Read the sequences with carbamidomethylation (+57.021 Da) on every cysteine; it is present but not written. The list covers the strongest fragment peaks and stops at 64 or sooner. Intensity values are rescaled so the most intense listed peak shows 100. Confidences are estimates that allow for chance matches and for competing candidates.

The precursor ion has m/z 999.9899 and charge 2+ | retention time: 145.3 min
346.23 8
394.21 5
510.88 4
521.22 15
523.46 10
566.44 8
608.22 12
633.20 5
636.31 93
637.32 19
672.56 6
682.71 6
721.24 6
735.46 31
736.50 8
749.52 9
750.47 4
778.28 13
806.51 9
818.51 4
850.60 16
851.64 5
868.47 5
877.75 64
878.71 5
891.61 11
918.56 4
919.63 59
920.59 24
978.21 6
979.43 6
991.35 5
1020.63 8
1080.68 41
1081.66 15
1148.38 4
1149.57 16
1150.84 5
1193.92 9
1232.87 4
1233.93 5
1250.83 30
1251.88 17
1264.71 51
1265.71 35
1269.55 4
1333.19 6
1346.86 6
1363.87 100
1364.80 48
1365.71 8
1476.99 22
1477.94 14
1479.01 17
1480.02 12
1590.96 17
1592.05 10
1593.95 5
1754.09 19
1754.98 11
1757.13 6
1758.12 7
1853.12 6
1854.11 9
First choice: no peptide assigned

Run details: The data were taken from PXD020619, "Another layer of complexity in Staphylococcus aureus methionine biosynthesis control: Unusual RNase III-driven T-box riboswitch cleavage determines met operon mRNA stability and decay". The sample was sourced from Staphylococcus aureus subsp. aureus str. Newman. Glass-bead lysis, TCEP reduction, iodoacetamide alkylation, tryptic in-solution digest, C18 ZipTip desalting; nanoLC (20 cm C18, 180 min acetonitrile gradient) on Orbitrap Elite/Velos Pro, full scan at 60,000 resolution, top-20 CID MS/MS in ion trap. Experimental condition: strain: Newman; material: cells; medium: chemically defined medium without methionine; treatment: methionine addition after methionine deprivation; dose: 10 mM methionine; time: 60 min after methionine addition; method: Orbitrap Elite, label-free. Protein digestion was performed with trypsin. Precursor fragmentation: CID. Expect fragment mass errors of up to 0.5 m/z.